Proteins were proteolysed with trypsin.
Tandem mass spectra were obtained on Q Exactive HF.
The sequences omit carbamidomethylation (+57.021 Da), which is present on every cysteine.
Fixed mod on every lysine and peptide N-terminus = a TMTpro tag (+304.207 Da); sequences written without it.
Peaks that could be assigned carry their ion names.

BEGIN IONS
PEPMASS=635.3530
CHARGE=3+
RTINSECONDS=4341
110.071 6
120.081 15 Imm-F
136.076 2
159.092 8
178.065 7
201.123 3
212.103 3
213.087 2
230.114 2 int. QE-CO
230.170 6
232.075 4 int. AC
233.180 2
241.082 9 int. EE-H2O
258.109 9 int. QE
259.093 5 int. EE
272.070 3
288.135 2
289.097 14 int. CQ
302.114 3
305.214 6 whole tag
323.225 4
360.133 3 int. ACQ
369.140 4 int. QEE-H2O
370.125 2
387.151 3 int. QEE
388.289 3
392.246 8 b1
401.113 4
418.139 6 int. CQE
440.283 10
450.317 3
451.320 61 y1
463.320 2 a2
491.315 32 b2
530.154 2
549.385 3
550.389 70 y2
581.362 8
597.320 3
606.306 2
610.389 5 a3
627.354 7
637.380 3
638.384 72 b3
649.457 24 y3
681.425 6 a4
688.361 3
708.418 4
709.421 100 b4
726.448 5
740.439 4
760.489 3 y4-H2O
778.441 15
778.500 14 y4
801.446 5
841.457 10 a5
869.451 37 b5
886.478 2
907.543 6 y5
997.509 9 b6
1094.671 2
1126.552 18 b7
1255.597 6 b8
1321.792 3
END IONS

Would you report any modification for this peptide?
Modifications to report: none.

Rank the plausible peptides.
SVFACQEEVVK (99%)

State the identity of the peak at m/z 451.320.
The m/z 451.320 peak is y1, meaning the last residue (K), charge 1+.

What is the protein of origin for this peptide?
Integrin subunit alpha D (Itgam, A0A0G2K4L8), residues 635 to 645; number of other genes with the same peptide: 1.

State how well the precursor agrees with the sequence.
+0.1 ppm, based on a calculated m/z of 635.3530.

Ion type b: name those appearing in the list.
b1, b2, b3, b4, b5, b6, b7 and b8.